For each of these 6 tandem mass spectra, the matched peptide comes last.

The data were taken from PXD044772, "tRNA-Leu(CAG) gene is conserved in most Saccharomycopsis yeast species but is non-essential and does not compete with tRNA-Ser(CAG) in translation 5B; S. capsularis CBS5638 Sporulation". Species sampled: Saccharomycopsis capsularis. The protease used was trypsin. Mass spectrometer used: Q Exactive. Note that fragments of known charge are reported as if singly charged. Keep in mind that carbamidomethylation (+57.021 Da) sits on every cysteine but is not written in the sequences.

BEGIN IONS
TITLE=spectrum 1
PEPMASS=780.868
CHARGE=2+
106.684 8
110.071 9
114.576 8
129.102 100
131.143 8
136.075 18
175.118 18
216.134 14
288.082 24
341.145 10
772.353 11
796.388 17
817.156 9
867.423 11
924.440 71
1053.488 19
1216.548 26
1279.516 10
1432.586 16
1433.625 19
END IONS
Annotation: 175.118 [y1 +R] | 796.388 [y7] | 867.423 [y8 +A] | 924.440 [y9 +G] | 1053.488 [y10 +E] | 1216.548 [y11 +Y] | 216.134 [b2 +KS] | 772.353 [parent-NH3++] | 136.075 [imm. Y]
Best hit: KSEYEGAGNSYVTR (99%)
Molecular formula: C66H101N19O25
Explained intensity: 48%
Backbone bonds with an ion: 7 of 13
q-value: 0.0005

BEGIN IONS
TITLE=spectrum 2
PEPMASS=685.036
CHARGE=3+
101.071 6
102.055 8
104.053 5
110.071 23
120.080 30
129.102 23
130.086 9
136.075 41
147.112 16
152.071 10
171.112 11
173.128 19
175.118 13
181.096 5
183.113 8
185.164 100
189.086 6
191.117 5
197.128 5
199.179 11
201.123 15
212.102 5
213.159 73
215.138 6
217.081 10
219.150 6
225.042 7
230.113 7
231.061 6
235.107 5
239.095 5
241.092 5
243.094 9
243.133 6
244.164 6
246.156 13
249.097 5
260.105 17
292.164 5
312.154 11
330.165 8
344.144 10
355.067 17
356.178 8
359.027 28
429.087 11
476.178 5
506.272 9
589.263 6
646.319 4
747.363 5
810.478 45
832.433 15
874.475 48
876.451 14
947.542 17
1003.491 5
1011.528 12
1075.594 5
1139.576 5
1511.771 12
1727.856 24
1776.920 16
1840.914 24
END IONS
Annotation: 175.118 [y1 +R] | 246.156 [y2 +A] | 506.272 [y4 +M[+15.9949]I] | 874.475 [y8] | 1011.528 [y9 +H] | 1139.576 [y10 +Q] | 1511.771 [y13 +MQI] | 1727.856 [y15 +SE] | 1840.914 [y16 +L] | 213.159 [b2 +VL] | 810.478 [y8-CH4SO] | 1075.594 [y10-CH4SO] | 1776.920 [y16-CH4SO] | 185.164 [a2] | 312.154 [internal LSE-H2O] | 330.165 [internal LSE] | 476.178 [internal SEMQ] | 101.071 [imm. Q] | 102.055 [imm. E] | 104.053 [imm. M] | 110.071 [imm. H]
Best hit: VLLSEMQIQHPTAVM[+15.9949]IAR (90%)
Molecular formula: C89H153N25O26S2
Explained intensity: 50%
Backbone bonds with an ion: 9 of 17
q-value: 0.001

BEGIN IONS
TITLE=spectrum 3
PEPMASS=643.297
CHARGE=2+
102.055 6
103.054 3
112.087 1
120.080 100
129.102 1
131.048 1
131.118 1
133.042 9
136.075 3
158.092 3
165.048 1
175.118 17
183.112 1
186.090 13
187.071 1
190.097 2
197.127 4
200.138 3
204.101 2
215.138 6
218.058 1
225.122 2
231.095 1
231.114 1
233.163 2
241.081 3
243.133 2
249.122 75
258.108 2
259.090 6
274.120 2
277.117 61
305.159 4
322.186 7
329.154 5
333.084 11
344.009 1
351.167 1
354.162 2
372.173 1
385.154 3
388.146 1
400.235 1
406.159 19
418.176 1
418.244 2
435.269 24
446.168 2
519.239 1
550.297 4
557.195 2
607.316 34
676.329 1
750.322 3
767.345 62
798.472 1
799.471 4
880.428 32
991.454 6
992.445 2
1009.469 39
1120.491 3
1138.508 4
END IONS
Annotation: 175.118 [y1 +R] | 322.186 [y2 +F] | 435.269 [y3 +L] | 550.297 [y4 +D] | 607.316 [y5 +G] | 767.345 [y6 +C] | 880.428 [y7 +L] | 1009.469 [y8 +E] | 1138.508 [y9 +E] | 277.117 [b2 +FE] | 406.159 [b3 +E] | 519.239 [b4 +L] | 158.092 [y1-NH3] | 305.159 [y2-NH3] | 418.244 [y3-NH3] | 750.322 [y6-NH3] | 991.454 [y8-H2O] | 992.445 [y8-NH3] | 388.146 [b3-H2O] | 249.122 [a2] | 215.138 [internal EL-CO] | 218.058 [internal CG] | 225.122 [internal EL-H2O] | 231.095 [internal EE-CO] | 241.081 [internal EE-H2O] | 243.133 [internal EL] | 259.090 [internal EE] | 274.120 [internal LC] | 333.084 [internal CGD] | 354.162 [internal EEL-H2O] | 372.173 [internal EEL] | 446.168 [internal LCGD] | 102.055 [imm. E] | 112.087 [imm. R-NH3] | 120.080 [imm. F] | 133.042 [imm. C(cam)]
Best hit: FEELCGDLFR (99%)
Molecular formula: C57H84N14O18S
Explained intensity: 90%
Backbone bonds with an ion: 9 of 9
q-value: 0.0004

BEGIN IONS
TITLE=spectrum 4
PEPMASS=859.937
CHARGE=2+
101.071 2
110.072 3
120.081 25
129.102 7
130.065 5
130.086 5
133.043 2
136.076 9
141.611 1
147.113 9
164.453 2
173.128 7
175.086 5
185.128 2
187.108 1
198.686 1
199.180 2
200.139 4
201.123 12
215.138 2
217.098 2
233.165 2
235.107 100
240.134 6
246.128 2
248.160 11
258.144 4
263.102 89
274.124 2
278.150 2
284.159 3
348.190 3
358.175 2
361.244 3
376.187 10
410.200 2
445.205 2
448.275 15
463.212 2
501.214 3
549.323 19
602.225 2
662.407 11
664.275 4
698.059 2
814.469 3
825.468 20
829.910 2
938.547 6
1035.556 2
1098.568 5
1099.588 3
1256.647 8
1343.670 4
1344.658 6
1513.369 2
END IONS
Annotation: 147.113 [y1 +K] | 248.160 [y2 +T] | 361.244 [y3 +L] | 448.275 [y4 +S] | 549.323 [y5 +T] | 662.407 [y6 +L] | 825.468 [y7 +Y] | 938.547 [y8 +L] | 1098.568 [y9 +C] | 1256.647 [y11 +GT] | 1343.670 [y12 +S] | 263.102 [b2 +DF] | 376.187 [b3 +L] | 463.212 [b4 +S] | 129.102 [y1-H2O] | 130.086 [y1-NH3] | 358.175 [b3-H2O] | 445.205 [b4-H2O] | 235.107 [a2] | 348.190 [a3] | 173.128 [internal LS-CO] | 201.123 [internal LS] | 215.138 [internal LT] | 240.134 [internal LSG-H2O] | 258.144 [internal LSG] | 120.081 [imm. F] | 133.043 [imm. C(cam)] | 136.076 [imm. Y]
Best hit: DFLSGTCLYLTSLTK (99%)
Molecular formula: C77H123N17O25S
Explained intensity: 85%
Backbone bonds with an ion: 12 of 14
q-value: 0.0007

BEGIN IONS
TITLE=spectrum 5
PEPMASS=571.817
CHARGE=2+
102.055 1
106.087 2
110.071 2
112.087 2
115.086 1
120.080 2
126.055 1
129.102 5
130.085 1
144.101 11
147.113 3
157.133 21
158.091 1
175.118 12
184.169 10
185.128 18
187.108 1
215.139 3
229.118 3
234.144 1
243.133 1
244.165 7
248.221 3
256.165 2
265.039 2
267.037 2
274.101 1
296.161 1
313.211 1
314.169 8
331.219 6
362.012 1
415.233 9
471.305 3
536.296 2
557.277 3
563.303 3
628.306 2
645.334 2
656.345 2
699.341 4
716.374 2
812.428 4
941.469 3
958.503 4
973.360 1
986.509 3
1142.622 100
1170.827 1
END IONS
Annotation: 175.118 [y1 +R] | 331.219 [y2 +R] | 645.334 [y5 +ANE] | 716.374 [y6 +A] | 415.233 [y7++ +L] | 958.503 [y8 +E] | 536.296 [y9++ +L] | 185.128 [b2 +AL] | 314.169 [b3 +E] | 158.091 [y1-NH3] | 557.277 [y4-NH3] | 628.306 [y5-NH3] | 699.341 [y6-NH3] | 812.428 [y7-NH3] | 941.469 [y8-NH3] | 296.161 [b3-H2O] | 157.133 [a2] | 563.303 [parent-NH3++] | 1142.622 [parent] | 256.165 [internal LAA] | 102.055 [imm. E] | 112.087 [imm. R-NH3]
Best hit: ALELAANERR (99%)
Molecular formula: C47H83N17O16
Explained intensity: 74%
Backbone bonds with an ion: 7 of 9
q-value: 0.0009

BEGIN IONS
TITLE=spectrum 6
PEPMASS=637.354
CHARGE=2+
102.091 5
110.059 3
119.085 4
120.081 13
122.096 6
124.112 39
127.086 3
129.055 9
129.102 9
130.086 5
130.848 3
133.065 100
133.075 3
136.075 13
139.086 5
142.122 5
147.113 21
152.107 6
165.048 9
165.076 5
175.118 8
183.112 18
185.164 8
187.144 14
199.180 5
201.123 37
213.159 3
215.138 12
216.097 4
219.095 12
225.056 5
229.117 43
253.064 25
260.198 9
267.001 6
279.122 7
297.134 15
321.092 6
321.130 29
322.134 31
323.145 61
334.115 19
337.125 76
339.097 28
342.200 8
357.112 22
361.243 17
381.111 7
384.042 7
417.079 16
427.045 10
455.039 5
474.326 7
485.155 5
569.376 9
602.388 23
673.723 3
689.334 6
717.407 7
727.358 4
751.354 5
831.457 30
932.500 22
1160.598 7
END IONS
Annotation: 147.113 [y1 +K] | 260.198 [y2 +L] | 361.243 [y3 +T] | 474.326 [y4 +L] | 602.388 [y6 +GA] | 717.407 [y7 +D] | 831.457 [y8 +N] | 932.500 [y9 +T] | 1160.598 [y11 +DL] | 229.117 [b2 +LD] | 342.200 [b3 +L] | 129.102 [y1-H2O] | 130.086 [y1-NH3] | 201.123 [a2]
Best hit: LDLTNDGALTLK (99%)
Molecular formula: C55H96N14O20
Explained intensity: 25%
Backbone bonds with an ion: 10 of 11
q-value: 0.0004